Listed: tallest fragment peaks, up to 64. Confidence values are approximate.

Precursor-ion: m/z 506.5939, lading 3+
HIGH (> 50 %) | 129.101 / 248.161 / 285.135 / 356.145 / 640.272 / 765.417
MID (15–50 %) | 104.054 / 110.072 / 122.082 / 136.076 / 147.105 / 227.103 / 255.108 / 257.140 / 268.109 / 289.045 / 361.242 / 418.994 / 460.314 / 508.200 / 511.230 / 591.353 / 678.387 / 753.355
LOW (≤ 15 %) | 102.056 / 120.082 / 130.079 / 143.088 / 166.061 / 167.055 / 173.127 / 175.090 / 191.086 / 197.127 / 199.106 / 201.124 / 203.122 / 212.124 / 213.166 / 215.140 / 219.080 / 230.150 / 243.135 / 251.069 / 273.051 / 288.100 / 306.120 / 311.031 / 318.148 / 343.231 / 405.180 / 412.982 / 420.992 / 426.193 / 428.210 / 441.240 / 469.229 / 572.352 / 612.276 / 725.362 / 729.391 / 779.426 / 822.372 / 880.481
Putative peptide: FHPEEISSMVLTK
Match confidence: 99%
Modifications: none; Chemical formula: C68H108N16O21S; Theoretical neutral mass: 1516.7596 Da; Stretches of unproven order: F1-H2, P3-E4, T12-K13
Identified fragments: [(102.056, "Imm-E"), (104.054, "Imm-M"), (110.072, "Imm-H"), (120.082, "Imm-F"), (129.101, "y1-H2O+"), (173.127, "int. IS-CO"), (191.086, "int. SM-CO"), (197.127, "int. LT-H2O"), (199.106, "int. PE-CO"), (201.124, "int. IS"), (215.140, "int. LT"), (219.080, "int. SM"), (227.103, "int. PE"), (230.150, "y2-H2O+"), (243.135, "int. EI"), (248.161, "y2+"), (257.140, "a2+"), (285.135, "b2+"), (318.148, "int. SMV"), (343.231, "y3-H2O+"), (356.145, "int. PEE"), (361.242, "y3+"), (405.180, "int. SSMV"), (460.314, "y4+"), (469.229, "int. PEEI"), (511.230, "b4+"), (591.353, "y5+"), (612.276, "a5+"), (640.272, "b5+"), (678.387, "y6+"), (725.362, "a6+"), (753.355, "b6+"), (765.417, "y7+"), (822.372, "b7-H2O+")]

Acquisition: Source species: Paramecium tetraurelia. The study examines the role of the Spt4-Spt5 elongation complex in germline non-coding transcription during meiosis in Paramecium tetraurelia. Cells expressing 3xFLAG-tagged Spt4mB or Spt5m, and control cells, were harvested at the start of the sexual cycle, and anti-FLAG pull-downs were analysed by mass spectrometry to identify interacting proteins. The sample: material: whole-cell extract; time: beginning of sexual cycle (meiosis); medium: WGP medium, then starved; extract: anti-FLAG immunoprecipitate. Protease: trypsin. Which instrument? Q Exactive.